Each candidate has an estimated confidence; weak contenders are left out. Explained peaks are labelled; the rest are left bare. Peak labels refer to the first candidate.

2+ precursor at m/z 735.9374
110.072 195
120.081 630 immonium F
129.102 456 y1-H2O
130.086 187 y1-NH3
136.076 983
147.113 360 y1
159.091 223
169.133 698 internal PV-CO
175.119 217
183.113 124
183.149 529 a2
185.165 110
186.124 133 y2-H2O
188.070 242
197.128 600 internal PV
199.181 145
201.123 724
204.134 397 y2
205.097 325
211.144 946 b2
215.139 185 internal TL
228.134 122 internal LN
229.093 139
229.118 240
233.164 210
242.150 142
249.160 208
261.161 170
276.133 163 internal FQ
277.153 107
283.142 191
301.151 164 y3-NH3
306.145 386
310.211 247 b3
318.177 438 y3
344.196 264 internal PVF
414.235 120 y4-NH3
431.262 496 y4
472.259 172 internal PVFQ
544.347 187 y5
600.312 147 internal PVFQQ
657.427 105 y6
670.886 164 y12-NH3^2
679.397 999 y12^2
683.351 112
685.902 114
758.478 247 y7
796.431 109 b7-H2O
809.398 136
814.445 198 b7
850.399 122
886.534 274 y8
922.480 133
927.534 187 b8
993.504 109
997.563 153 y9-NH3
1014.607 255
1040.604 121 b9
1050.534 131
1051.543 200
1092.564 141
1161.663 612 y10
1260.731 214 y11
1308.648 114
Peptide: IPVFQQTLILNGK
Confidence in the match: 0.99
PTMs: none
Elemental formula: C69H115N17O18
Calculated monoisotopic mass: 1469.8606 Da
Share of listed intensity explained: 62%
Cleavages seen: 11 of 12
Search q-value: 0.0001
Protein: Ubiquitin-like domain-containing protein (PSYICH_LOCUS5946, A0A9P0CQI0)
Precursor neutral mass: 1469.860 Da
Order not fixed by the main ion series: F4-Q5

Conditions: Species sampled: Psylliodes chrysocephalus. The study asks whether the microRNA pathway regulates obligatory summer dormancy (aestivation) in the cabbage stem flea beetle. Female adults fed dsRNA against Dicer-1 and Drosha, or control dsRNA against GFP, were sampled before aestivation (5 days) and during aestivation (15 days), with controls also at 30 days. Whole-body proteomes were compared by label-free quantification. Protease: trypsin. Instrument: Q Exactive; fragmentation: HCD.